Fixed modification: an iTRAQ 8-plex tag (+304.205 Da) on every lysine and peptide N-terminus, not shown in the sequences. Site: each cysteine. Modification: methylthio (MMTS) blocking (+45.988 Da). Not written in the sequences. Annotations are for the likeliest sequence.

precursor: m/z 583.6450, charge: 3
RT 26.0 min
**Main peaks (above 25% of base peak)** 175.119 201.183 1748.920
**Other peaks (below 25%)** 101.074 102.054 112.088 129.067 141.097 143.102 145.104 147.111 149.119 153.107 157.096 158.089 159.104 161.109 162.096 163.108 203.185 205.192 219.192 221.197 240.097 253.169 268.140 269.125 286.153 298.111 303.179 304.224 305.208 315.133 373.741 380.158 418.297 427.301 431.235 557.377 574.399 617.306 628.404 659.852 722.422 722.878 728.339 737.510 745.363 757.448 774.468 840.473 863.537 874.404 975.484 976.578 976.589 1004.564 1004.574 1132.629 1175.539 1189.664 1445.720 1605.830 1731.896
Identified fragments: y1 = 175.119, y2 = 303.179, y3 = 431.235, y5 = 617.306, y6 = 745.363, y7 = 874.404, y10 = 1175.539, b1 = 418.297, b2 = 574.399, b4 = 774.468, b6 = 1004.564, b7 = 1132.629, b8 = 1189.664, b9^2 = 659.852, y2-NH3 = 286.153, y6-NH3 = 728.339, b2-NH3 = 557.377, b3-NH3 = 628.404, b4-NH3 = 757.448, a6 = 976.578, parent = 1748.920, EQG internal = 315.133, E immonium = 102.054, R-NH3 immonium = 112.088
Proposed peptide: LRAETEQGEQQR (99%)
Mods: only the fixed ones | Formula: C64[13C]7H121N24[15N]O26 | Theoretical neutral mass: 1747.9120 Da | Precursor mass error: +0.7 ppm | Matched intensity: 54% | Bond coverage: 10 of 11 | Species: Homo sapiens | Observed mass: 1747.913 Da | Order not shown by the fragments: A3-E4

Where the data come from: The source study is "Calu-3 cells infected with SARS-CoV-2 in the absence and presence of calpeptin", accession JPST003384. Source organism: Homo sapiens. The sample: strain: Calu-3; material: cells. The protease here was trypsin. Run on TripleTOF 5600.